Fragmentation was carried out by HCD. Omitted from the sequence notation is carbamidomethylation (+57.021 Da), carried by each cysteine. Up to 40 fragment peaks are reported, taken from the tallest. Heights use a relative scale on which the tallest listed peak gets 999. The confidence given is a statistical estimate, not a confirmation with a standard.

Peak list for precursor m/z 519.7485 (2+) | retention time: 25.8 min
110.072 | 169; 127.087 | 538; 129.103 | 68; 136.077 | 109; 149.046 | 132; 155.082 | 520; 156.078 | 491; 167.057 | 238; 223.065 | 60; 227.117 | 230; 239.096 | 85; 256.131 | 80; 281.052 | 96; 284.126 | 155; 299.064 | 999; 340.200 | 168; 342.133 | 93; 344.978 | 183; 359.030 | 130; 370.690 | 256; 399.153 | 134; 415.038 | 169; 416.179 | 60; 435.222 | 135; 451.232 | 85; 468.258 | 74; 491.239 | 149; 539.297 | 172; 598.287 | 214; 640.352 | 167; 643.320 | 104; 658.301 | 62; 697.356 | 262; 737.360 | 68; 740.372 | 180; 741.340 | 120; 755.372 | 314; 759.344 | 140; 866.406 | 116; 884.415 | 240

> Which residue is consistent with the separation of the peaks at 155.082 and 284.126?
Gap: 129.044 | Match: glutamate (E) | Residue mass: 129.043

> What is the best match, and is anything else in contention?
GPEDTAQLAH
Conf.: near certain
Other contenders: n/a

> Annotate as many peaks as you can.
immonium H 110.072; a2 127.087; b2 155.082; y1 156.078; y2 227.117; a3 256.131; b3 284.126; y3 340.200; int PED 342.133; b4 399.153; int DTAQ 416.179; y4-17 451.232; y4 468.258; y9^2 491.239; y5 539.297; y6 640.352; y7-18 737.360; y7 755.372; y8 884.415

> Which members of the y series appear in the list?
y1, y2, y3, y4, y5, y6, y7, y8 and y9.

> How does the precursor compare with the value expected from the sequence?
The expected m/z is 519.7462, making the error +4.5 ppm.

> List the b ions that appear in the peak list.
b2, b3 and b4.